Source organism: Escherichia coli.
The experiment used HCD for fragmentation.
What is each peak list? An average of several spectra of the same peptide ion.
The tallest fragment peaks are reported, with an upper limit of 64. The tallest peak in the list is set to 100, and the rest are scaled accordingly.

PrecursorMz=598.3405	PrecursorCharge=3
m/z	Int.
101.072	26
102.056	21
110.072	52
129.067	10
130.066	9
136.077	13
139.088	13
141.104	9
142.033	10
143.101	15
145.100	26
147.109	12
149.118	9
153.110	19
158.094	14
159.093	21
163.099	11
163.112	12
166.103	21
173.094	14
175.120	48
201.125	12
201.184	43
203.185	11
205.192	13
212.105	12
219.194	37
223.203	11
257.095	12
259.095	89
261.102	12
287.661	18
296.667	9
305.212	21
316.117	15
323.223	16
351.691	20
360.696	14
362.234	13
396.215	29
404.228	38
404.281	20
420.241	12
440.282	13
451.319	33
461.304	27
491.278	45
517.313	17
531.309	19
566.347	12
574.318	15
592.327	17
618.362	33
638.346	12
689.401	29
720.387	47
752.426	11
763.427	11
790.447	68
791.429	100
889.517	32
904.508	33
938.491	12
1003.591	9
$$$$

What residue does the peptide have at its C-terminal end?
Arginine (R)

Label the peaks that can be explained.
175.120 → y1
404.228 → y4
517.313 → y5
618.362 → y6
689.401 → y7
790.447 → y8
889.517 → y9
362.234 → b1
491.278 → b2
592.327 → b3
720.387 → b4
791.429 → b5
904.508 → b6
1003.591 → b7
158.094 → y1-17
574.318 → b3-18
763.427 → a5
101.072 → Q immonium
102.056 → E immonium
305.212 → tag ion

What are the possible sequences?
1. [iTRAQ8plex]-GETQALVTATLGTAR | very high, 99%

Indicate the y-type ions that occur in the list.
y1, y4, y5, y6, y7, y8 and y9.

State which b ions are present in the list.
b1, b2, b3, b4, b5, b6 and b7.

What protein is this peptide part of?
Polyribonucleotide nucleotidyltransferase (pnp, P05055), residues 346 to 360.

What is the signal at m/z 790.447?
It is y8 at m/z 790.447: the last 8 residues (TATLGTAR), charge 1+.